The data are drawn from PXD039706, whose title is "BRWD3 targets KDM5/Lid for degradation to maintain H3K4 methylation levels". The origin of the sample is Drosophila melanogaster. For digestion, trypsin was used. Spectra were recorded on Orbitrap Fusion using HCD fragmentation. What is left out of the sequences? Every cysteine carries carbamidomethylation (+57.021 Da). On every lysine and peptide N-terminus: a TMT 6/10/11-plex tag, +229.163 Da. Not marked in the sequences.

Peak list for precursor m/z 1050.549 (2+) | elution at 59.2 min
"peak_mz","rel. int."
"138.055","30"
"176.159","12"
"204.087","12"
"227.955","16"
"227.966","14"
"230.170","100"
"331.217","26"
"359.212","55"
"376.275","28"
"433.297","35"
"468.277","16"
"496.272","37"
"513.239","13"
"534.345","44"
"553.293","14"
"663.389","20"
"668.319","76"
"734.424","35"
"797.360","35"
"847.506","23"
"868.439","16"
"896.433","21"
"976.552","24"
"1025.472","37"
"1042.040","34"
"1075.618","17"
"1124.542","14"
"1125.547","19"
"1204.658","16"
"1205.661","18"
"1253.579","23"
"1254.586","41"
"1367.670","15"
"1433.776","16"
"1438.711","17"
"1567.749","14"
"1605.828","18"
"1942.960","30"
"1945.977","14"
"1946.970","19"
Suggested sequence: EHGDEVEVELAETGK
Confidence: 0.99
Calculated monoisotopic mass: 2099.0788 Da
Share of listed intensity explained: 75%
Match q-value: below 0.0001
Precursor neutral mass: 2099.083 Da
What each peak is: 376.28: y1, 433.30: y2, 534.35: y3, 663.39: y4, 734.42: y5, 847.51: y6, 976.55: y7, 1075.62: y8, 1204.66: y9, 359.21: b1, 496.27: b2, 553.29: b3, 668.32: b4, 797.36: b5, 896.43: b6, 1025.47: b7, 513.24: b7(2+), 1124.54: b8, 1253.58: b9, 331.22: a1, 468.28: a2, 868.44: a6, 1042.04: precursor-17(2+), 230.17: cleaved tag, 1125.55: b8 iso1, 1205.66: y9 iso1